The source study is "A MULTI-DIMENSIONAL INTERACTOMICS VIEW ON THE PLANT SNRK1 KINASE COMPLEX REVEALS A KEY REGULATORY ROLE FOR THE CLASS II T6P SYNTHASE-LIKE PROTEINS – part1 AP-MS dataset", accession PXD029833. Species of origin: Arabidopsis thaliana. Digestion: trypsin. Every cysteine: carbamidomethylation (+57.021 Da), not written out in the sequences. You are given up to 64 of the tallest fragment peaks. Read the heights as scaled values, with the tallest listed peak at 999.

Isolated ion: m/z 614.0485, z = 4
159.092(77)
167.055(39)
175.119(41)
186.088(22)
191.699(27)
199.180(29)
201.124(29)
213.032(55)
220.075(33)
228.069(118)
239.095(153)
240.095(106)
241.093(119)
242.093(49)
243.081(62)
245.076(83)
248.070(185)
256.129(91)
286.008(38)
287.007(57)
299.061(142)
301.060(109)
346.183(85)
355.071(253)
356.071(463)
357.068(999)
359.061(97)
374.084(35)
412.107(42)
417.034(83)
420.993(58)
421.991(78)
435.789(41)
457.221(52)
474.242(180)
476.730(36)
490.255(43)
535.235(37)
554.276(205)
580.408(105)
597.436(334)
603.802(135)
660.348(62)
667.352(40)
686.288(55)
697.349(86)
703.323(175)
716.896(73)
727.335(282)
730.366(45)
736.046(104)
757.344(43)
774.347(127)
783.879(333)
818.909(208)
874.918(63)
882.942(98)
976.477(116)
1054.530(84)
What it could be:
#1 SCVGVWQHDRVEIIANDQGNR - 0.99
Modifications: only the fixed ones
Formula: C102H161N35O34S
Explained intensity: 30%
Observed mass: 2452.165 Da
Identified fragments: 783.88 b(13)^2, 727.34 b(12)^2, 818.91 y(14)^2, 248.07 b(2), 474.24 y(4), 703.32 y(6), 774.35 y(7), 736.05 y(19)^3, 882.94 y(15)^2, 346.18 y(3), 159.09 imm(W), 686.29 y(6)-17, 457.22 y(4)-17, 175.12 y(1), 535.24 b(9)^2, 220.08 a(2)